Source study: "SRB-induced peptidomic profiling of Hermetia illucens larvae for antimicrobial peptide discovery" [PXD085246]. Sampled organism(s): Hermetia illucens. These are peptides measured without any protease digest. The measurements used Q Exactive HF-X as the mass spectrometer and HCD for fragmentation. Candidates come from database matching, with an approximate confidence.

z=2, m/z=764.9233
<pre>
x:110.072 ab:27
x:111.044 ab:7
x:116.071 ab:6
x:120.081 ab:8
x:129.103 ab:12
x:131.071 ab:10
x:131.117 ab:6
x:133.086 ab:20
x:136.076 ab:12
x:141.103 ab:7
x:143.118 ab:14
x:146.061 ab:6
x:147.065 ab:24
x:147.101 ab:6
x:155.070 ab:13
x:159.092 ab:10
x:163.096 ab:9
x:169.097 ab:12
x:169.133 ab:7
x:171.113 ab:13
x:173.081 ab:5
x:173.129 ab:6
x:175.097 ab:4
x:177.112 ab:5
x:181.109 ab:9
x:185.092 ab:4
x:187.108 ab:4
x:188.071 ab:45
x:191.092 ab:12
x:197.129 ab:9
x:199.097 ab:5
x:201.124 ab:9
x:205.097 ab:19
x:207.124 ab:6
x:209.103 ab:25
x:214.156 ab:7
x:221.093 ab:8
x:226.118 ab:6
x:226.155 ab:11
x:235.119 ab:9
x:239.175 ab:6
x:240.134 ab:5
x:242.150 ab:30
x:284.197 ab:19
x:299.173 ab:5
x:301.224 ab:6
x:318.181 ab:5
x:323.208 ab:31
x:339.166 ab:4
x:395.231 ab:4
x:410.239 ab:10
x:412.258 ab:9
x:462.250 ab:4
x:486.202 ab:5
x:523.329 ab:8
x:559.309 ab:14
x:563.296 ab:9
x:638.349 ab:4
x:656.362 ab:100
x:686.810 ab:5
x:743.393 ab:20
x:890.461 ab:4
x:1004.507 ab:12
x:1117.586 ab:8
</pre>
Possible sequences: {"GLIQLNFSPPKSLD": "near certain, 99%"}
Mods: none
Error: +1.5 ppm
Matched intensity: 35%
Measured neutral mass: 1527.832 Da
Residues the ladder does not order: G1-L2, P10-D14
Peak annotations: F immonium 120.081, a2 143.118, b2 171.113, b3 284.197, internal PPK 323.208, b4-NH3 395.231, internal SPPK 410.239, b4 412.258, y5 559.309, y6-H2O 638.349, y6 656.362, y7 743.393, y8 890.461, y9 1004.507, y10 1117.586